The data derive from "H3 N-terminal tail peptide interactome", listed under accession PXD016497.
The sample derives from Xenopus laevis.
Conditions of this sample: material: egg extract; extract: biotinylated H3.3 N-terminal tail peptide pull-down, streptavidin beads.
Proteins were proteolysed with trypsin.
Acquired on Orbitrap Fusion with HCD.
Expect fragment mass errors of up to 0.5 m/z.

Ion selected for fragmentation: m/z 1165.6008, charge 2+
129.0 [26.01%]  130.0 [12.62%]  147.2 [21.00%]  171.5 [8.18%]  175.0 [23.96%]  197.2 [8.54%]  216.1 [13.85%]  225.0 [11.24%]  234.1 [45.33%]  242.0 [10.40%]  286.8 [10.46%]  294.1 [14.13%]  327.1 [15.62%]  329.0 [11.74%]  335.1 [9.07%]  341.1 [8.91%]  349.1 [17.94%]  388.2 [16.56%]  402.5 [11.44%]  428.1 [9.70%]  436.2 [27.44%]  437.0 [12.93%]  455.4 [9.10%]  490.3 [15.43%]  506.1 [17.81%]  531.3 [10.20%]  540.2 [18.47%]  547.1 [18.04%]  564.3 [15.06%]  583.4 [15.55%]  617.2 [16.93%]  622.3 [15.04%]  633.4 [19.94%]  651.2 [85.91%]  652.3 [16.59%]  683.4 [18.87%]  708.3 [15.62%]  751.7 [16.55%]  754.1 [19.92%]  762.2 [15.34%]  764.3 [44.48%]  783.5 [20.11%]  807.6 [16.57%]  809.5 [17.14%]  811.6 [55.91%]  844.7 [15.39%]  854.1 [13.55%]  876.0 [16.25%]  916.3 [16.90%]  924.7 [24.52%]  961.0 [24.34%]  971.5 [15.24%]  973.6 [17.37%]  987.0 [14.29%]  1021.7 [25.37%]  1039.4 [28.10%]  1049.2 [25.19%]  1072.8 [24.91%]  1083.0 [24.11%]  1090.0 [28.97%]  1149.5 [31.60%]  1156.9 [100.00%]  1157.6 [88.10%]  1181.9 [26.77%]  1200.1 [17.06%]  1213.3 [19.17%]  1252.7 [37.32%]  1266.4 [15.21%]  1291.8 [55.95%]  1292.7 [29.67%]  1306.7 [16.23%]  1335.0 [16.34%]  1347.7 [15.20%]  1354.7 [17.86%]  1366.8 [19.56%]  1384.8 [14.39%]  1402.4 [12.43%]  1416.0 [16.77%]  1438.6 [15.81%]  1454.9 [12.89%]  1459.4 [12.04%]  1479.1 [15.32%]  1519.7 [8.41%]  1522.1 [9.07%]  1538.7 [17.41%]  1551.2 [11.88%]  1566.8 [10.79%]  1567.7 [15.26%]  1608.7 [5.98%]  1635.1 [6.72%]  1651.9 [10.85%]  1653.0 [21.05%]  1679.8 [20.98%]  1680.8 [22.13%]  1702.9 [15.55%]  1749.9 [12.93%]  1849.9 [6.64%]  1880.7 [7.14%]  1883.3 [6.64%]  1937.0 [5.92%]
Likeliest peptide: ANRLQVELDNVNSLLSQSDSK - confident
Mods: none | Formula: C96H164N30O37 | Share of listed intensity explained: 38%
What each peak is: y1 = 147.2 | y2 = 234.1 | y3 = 349.1 | y4 = 436.2 | y5 = 564.3 | y6 = 651.2 | y7 = 764.3 | y12 = 1291.8 | y14 = 1519.7 | b4 = 455.4 | b5 = 583.4 | b7 = 811.6 | b8 = 924.7 | b9 = 1039.4 | b11 = 1252.7 | b12 = 1366.8 | b14 = 1566.8 | b15 = 1679.8 | y2-H2O = 216.1 | b16-NH3 = 1749.9 | a7 = 783.5 | precursor-H2O²⁺ = 1156.9 | y6 13C = 652.3 | y12 13C = 1292.7 | b15 13C = 1680.8